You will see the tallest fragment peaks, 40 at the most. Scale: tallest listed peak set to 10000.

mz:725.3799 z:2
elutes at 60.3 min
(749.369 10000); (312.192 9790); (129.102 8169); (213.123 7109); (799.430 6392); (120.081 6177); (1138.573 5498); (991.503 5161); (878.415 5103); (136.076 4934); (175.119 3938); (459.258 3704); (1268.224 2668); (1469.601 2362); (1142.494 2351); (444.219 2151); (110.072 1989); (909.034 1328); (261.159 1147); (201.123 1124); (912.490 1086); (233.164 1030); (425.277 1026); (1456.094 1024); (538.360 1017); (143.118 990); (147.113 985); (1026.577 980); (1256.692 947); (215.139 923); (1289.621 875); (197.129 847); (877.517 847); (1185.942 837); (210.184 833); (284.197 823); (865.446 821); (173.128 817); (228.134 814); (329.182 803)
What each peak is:
ion	m/z
imm(F)	120.081
imm(Y)	136.076
y1	175.119
b2	213.123
internal-FL-CO	233.164
internal-FL	261.159
a3	284.197
b3	312.192
b4	459.258
y5	749.369
y6	878.415
y7	991.503
y8	1138.573
Sequence: (ac)-AVVFLEPQWYR
Assignment confidence: firm, 99%
Close rivals: nothing close
Elemental formula: C71H100N16O17; Organism: Homo sapiens; Precursor neutral mass: 1448.745 Da

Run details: Source organism: Homo sapiens. Protease: trypsin. The technique used to fragment the peptides was HCD.